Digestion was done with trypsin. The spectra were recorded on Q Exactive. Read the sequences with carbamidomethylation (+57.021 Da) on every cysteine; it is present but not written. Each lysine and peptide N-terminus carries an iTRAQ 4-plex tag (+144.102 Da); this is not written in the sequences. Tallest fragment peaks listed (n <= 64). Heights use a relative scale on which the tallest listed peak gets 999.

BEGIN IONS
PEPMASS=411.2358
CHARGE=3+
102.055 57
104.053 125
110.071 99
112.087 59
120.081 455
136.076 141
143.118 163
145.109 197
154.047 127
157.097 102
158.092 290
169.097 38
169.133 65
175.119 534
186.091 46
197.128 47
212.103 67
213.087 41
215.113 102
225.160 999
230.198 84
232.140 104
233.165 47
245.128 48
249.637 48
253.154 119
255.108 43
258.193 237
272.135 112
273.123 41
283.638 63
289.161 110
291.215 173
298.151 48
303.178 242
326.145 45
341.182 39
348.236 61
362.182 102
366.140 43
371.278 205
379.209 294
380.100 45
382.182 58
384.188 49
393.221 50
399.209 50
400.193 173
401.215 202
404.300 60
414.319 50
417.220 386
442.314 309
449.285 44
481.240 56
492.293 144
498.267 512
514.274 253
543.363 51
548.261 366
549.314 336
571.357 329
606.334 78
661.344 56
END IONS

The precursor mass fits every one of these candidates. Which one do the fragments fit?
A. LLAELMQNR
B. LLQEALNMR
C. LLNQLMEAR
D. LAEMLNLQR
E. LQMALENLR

A

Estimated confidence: firm
Assignments: imm(E) at 102.06, imm(M) at 104.05, imm(R-NH3) at 112.09, tag ion at 145.11, y1-NH3 at 158.09, y1 at 175.12, a1 at 230.20, b1 at 258.19, y2-NH3 at 272.14, y2 at 289.16, b2 at 371.28, y3-H2O at 399.21, y3-NH3 at 400.19, a3 at 414.32, y3 at 417.22, b3 at 442.31, a4 at 543.36, y4 at 548.26, b4 at 571.36, y5 at 661.34